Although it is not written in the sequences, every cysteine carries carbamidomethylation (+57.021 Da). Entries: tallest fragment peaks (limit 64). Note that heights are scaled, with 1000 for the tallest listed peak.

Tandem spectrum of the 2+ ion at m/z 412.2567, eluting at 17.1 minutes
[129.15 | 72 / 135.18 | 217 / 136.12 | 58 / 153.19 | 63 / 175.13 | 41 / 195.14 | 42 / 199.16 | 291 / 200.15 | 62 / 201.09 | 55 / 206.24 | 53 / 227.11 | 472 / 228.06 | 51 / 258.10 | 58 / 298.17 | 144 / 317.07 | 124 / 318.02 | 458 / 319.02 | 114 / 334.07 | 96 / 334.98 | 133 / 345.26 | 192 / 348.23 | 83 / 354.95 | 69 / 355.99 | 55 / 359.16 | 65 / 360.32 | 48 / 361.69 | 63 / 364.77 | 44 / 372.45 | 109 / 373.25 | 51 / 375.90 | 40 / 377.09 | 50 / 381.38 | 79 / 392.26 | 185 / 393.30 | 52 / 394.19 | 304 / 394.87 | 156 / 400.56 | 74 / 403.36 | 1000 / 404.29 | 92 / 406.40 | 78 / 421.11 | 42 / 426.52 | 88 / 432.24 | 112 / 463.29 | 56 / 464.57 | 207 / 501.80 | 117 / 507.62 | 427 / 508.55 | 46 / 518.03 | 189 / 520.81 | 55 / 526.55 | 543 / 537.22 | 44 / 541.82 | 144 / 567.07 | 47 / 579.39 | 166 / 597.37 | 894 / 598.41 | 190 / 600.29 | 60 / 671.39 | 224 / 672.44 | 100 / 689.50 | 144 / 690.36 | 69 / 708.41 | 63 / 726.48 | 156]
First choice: PEAK[Label:13C(6)]PAAK[Label:13C(6)] (confidence 0.99)
Modifications: a heavy SILAC label on K4 and a heavy SILAC label on K8
Formula: C24[13C]12H62N10O11
Explained intensity: 52%
Protein match: Myosin-binding protein C, fast-type (Mybpc2, Q5XKE0)
Location: 2-9
Taxon: Mus musculus
Fragment assignments: y1 = 153.19; y4 = 392.26; y5 = 526.55; y6 = 597.37; y7 = 726.48; b2 = 227.11; b3 = 298.17; b4 = 432.24; b6 = 600.29; b7 = 671.39; y1-H2O = 135.18; y2-H2O = 206.24; y6-H2O = 579.39; y7-H2O = 708.41; a2 = 199.16; prec-H2O 2+ = 403.36; y4 isotope = 393.30; y6 isotope = 598.41; b7 isotope = 672.44

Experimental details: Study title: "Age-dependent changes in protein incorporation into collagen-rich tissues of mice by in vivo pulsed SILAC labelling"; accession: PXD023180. The material is from Mus musculus. Experimental condition: treatment: pulsed SILAC heavy lysine diet. Digestion was done with trypsin. Method used for fragmentation: CID. Fragment tolerance: 0.5 m/z.